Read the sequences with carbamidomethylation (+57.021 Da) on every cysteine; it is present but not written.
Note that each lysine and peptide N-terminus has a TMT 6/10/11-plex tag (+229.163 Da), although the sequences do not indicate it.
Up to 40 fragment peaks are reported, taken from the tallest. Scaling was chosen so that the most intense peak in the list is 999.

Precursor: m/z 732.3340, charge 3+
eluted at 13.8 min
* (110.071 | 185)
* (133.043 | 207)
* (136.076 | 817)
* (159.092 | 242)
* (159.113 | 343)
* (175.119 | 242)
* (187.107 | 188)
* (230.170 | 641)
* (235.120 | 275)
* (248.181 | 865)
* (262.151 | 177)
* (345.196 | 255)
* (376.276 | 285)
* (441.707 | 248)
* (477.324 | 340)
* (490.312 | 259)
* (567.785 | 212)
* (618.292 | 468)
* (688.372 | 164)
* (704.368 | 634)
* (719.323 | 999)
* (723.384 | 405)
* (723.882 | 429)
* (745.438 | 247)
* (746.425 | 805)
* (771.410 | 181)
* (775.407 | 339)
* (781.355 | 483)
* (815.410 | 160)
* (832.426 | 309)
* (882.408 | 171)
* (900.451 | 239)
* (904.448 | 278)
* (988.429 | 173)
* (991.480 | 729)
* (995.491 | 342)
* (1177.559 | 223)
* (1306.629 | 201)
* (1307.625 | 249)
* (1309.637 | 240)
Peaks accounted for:
175.12  y1
262.15  y2
704.37  y7
832.43  y8
995.49  y9
345.20  b1
618.29  b4
781.36  b5
882.41  b6
133.04  immonium C(cam)
136.08  immonium Y
230.17  cleaved tag
Shortlist:
- DEGSYTCSAYQGSQAVSR [near certain]
Mods: only the fixed ones; Formula: C87[13C]4H140N25[15N]O35S; Calculated monoisotopic mass: 2193.9800 Da; Mass error: +0.1 ppm; Explained intensity: 33%; Cleavages seen: 9 of 17; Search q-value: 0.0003; Organism: Homo sapiens; Neutral mass: 2193.980 Da

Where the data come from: The specimen is from Homo sapiens. Experimental condition: material: vitreous humor. Digestion enzyme: trypsin. Spectra from Orbitrap Exploris 480, fragmentation method HCD.